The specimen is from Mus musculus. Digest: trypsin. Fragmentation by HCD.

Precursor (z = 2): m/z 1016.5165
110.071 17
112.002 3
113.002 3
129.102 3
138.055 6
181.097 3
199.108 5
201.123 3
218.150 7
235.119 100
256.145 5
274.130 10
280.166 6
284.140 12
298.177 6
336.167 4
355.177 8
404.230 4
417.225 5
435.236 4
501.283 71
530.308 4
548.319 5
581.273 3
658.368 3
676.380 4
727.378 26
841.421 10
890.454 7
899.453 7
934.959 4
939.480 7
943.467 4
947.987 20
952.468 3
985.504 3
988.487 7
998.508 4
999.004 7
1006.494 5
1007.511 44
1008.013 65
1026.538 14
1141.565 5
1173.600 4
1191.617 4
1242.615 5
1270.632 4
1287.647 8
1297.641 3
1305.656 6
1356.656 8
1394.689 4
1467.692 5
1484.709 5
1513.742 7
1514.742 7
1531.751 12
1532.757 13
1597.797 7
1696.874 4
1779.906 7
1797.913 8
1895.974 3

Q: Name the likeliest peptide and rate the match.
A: HPTVLQNTDGKNPEPWAK - 99%

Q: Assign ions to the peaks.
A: 110.071: imm H | 129.102: y1-H2O | 181.097: internal-PT-H2O | 199.108: internal-PT | 201.123: y2-NH3 | 218.150: y2 | 235.119: b2 | 256.145: internal-PW-CO | 280.166: internal-PTV-H2O | 284.140: internal-PW | 298.177: internal-PTV | 336.167: b3 | 355.177: internal-PWA | 404.230: y3 | 417.225: b4-H2O | 435.236: b4 | 501.283: y4 | 530.308: b5-H2O | 548.319: b5 | 581.273: internal-PEPWA | 658.368: b6-H2O | 676.380: b6 | 727.378: y6 | 841.421: y7 | 890.454: y16-H2O(2+) | 899.453: y16(2+) | 934.959: b17-NH3(2+) | 939.480: y17-NH3(2+) | 943.467: b17(2+) | 947.987: y17(2+) | 988.487: b9-H2O | 1006.494: b9 | 1007.511: prec-H2O(2+) | 1008.013: prec-NH3(2+) | 1026.538: y9 | 1141.565: y10 | 1173.600: b11-H2O | 1191.617: b11 | 1242.615: y11 | 1287.647: b12-H2O | 1305.656: b12 | 1356.656: y12 | 1467.692: y13-NH3 | 1484.709: y13 | 1513.742: b14-H2O | 1514.742: b14-H2O isotope | 1531.751: b14 | 1532.757: b14 isotope | 1597.797: y14 | 1696.874: y15 | 1779.906: y16-H2O | 1797.913: y16

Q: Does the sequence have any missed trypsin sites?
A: Missed cleavage count: 1; located after K11.

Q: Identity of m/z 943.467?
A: Peak m/z 943.467 -> b17(2+): the first 17 residues (HPTVLQNTDGKNPEPWA), charge 2+.